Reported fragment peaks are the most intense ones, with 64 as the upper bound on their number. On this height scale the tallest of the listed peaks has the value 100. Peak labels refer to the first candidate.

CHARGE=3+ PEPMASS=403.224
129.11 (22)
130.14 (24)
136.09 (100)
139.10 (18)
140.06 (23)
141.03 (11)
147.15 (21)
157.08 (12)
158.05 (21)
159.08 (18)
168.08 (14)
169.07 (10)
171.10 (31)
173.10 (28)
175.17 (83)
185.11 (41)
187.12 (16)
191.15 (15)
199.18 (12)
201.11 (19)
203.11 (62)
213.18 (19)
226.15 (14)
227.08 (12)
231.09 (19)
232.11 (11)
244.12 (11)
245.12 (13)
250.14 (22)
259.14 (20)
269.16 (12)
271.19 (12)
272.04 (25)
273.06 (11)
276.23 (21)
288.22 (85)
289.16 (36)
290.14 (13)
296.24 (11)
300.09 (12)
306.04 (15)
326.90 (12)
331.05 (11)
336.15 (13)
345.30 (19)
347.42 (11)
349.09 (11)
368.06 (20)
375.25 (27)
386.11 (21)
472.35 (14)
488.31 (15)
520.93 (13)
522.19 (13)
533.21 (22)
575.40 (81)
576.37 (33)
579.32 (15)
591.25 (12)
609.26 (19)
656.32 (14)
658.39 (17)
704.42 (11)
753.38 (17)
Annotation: 175.17 -> y1 +R; 288.22 -> y2 +L; 375.25 -> y3 +S; 472.35 -> y4 +P; 658.39 -> y6 +SV; 520.93 -> y9^2+ +LRL; 140.06 -> a1
Assignment: S[+79.9663]LRLSVPSLR
Probability correct: 0.50
Runners-up: SLRLS[+79.9663]VPSLR [0.50]
Positional isomers that this scan does not fully resolve.

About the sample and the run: The sample originates from Mus musculus. The mass spectrometer was Orbitrap Fusion Lumos. Fragment masses are of low resolution, good to about 0.5 m/z.